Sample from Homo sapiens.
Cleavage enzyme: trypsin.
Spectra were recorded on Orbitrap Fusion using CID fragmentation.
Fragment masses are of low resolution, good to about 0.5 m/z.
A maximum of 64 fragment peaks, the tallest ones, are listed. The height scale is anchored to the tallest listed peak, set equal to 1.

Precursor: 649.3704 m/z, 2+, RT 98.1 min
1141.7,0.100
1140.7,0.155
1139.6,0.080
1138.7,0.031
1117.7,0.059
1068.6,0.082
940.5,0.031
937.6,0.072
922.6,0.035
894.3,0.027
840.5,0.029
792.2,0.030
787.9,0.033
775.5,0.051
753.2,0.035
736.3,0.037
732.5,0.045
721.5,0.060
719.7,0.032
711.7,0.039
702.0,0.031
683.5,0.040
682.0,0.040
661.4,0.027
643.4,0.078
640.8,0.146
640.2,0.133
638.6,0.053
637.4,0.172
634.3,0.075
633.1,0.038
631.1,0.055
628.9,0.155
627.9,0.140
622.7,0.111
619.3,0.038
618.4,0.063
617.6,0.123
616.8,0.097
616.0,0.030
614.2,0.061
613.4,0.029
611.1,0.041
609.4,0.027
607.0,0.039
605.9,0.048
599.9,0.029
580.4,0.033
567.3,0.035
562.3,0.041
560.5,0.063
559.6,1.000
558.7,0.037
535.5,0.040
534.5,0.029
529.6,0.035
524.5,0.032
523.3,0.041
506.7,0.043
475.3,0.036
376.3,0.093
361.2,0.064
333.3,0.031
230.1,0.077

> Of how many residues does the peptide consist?
Length: 7 residues.

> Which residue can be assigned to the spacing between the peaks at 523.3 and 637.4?
The gap equals 114.1 and corresponds to asparagine (N), which has a residue mass of 114.0.

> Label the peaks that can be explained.
y1 (376.3); y2 (523.3); y3 (637.4); y6 (937.6); b1 (361.2); b2 (475.3); b3 (562.3); b4 (661.4); b5 (775.5); b6 (922.6); b4-H2O (643.4); a1 (333.3); precursor-H2O++ (640.2); y3 13C (638.6)

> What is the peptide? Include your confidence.
(tmt)-MNSVNFK(tmt)
Certainty: 99%